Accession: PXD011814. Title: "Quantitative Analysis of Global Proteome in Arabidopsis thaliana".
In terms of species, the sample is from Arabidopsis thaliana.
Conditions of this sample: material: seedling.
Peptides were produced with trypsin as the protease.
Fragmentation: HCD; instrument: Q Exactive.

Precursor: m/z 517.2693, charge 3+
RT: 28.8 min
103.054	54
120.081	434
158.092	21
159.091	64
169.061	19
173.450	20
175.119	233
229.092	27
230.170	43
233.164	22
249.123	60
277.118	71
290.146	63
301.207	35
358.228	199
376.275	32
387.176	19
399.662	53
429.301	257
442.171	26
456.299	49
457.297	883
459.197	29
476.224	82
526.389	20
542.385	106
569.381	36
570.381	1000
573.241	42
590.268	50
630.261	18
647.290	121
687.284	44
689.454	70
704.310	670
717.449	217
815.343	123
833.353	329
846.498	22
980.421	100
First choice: [+229.1629]-AGVLFEGGNWDR (0.99)
PTMs: a TMT 6/10/11-plex tag on the N-terminus
Formula: C67[13C]4H105N18[15N]O20
Calculated monoisotopic mass: 1548.7888 Da
Precursor error: -1.7 ppm
Matched intensity: 94%
Bond coverage: 11 of 11
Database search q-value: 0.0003
Observed mass: 1548.786 Da
Order taken from the database: none
Peak identities: {"b4": 570.381, "b3": 457.297, "y6": 704.310, "F immonium": 120.081, "y7": 833.353, "a3": 429.301, "y1": 175.119, "b5": 717.449, "b2": 358.228, "y7-H2O": 815.343, "y5": 647.290, "a4": 542.385, "y8": 980.421, "y3": 476.224, "FE internal": 277.118, "a5": 689.454, "W immonium": 159.091, "y2": 290.146, "FE-CO internal": 249.123, "y4": 590.268, "y6-NH3": 687.284, "intact tag": 230.170, "y4-NH3": 573.241, "b1": 301.207, "y3-NH3": 459.197, "GGN internal": 229.092, "b6": 846.498, "y1-NH3": 158.092, "y5-NH3": 630.261}